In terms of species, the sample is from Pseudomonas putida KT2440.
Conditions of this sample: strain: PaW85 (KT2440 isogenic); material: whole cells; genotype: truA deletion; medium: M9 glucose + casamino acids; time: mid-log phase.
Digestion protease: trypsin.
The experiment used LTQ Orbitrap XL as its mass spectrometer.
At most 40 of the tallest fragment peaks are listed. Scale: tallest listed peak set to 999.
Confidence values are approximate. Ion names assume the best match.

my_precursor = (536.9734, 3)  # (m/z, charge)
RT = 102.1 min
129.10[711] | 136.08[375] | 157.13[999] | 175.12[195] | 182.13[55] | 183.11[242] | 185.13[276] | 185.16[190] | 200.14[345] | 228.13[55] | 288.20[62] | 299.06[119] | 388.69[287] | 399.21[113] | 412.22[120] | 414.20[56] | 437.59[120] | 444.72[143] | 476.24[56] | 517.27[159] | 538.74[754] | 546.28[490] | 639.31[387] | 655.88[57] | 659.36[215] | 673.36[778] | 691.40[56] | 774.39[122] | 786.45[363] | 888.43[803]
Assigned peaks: 129.10 y1-H2O, 200.14 a2, 228.13 b2, 412.22 int PADK, 437.59 y13³⁺, 517.27 y5, 655.88 y13²⁺, 673.36 y7, 691.40 y14²⁺, 786.45 y8
First choice: QVAPADKIIGVAQGNK
Match confidence: probable
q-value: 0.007 | Protein's organism: Pseudomonas putida | Order not fixed by the main ion series: Q1-V2, P4-I8, G10-V11, A12-K16
Probable co-eluting peptide: AINDIFHSR (2+), giving 175.12 y1, 185.13 b2, 399.21 y3, 414.20 b4, 546.28 y4, 659.36 y5, 774.39 y6, 888.43 y7